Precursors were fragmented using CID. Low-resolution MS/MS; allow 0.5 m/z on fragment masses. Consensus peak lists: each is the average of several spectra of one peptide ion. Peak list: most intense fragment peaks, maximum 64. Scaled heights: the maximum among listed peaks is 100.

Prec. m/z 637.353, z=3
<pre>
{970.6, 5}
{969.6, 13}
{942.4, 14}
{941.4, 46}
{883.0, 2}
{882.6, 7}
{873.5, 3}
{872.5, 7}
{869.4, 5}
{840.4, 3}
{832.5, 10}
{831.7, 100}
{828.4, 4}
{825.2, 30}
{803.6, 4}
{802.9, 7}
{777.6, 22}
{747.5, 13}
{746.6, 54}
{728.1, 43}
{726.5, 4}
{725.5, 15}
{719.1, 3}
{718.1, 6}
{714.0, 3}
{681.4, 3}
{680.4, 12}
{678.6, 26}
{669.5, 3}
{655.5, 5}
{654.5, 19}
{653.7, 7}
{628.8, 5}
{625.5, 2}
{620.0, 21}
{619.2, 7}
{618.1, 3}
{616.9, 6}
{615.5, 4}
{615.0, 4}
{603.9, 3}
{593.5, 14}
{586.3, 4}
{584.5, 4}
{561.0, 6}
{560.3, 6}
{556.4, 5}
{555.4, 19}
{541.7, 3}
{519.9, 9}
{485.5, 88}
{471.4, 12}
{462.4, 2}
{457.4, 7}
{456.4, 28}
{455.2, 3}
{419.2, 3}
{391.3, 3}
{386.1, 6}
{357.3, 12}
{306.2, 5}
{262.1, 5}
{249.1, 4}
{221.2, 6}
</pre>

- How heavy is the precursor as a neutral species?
  Taking the proton mass 1.00728 off the m/z and then multiplying by 3 gives 1909.037 Da.

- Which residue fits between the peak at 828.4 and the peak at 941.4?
  They sit 113.0 apart, and that matches leucine or isoleucine (L/I) (residue mass 113.1).

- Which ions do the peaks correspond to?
  357.3 = y3 +PLK; 456.4 = y4 +V; 555.4 = y5 +V; 654.5 = y6 +V; 725.5 = y7 +A; 872.5 = y8 +F; 969.6 = y9 +P; 485.5 = y9^2; 825.2 = y15^2; 262.1 = b2 +TC(+57.02); 828.4 = b7; 941.4 = b8 +L; 471.4 = b8^2; 519.9 = b9^2 +P; 593.5 = b10^2 +F; 628.8 = b11^2 +A; 678.6 = b12^2 +V; 728.1 = b13^2 +V; 777.6 = b14^2 +V; 882.6 = b16^2 +PL; 620.0 = b11-H2O^2; 457.4 = y4 M+1; 556.4 = y5 M+1; 655.5 = y6 M+1; 726.5 = y7 M+1; 942.4 = b8 M+1; 970.6 = y9 M+1

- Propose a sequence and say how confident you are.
  TC(+57.02)PKPDELPFAVVVPLK
ID confidence: 0.99